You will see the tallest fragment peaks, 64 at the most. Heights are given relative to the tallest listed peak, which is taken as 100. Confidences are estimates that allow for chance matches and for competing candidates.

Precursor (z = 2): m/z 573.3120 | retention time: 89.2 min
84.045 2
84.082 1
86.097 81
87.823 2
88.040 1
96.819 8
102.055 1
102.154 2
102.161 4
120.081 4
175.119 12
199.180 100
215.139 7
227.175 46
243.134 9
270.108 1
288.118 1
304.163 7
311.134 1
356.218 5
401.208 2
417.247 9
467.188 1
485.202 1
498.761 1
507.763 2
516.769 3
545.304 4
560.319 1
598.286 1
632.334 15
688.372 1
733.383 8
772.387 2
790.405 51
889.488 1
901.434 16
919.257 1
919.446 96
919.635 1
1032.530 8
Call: LLEGTSQLER
Est. probability: 99%
Mods: none
Formula: C48H84N14O18
Monoisotopic mass: 1144.6088 Da
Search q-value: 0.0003
Precursor neutral mass: 1144.609 Da
Assignments: 84.05 (E-H2O immonium); 86.10 (L/I immonium); 102.06 (E immonium); 175.12 (y(1)); 199.18 (a(2)); 215.14 (int(LE-CO)); 227.18 (b(2)); 243.13 (int(LE)); 270.11 (int(EGT-H2O)); 288.12 (int(EGT)); 304.16 (y(2)); 356.22 (b(3)); 417.25 (y(3)); 507.76 (y(9)-H2O 2+); 516.77 (y(9) 2+); 545.30 (y(4)); 632.33 (y(5)); 733.38 (y(6)); 772.39 (y(7)-H2O); 790.41 (y(7)); 901.43 (y(8)-H2O); 919.45 (y(8)); 1032.53 (y(9))

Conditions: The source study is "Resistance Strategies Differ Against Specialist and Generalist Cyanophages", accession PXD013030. Recorded for this sample: organism: Synechococcus; treatment: uninfected. Peptides were generated by digestion with trypsin. MS/MS on Q Exactive, fragmentation by HCD.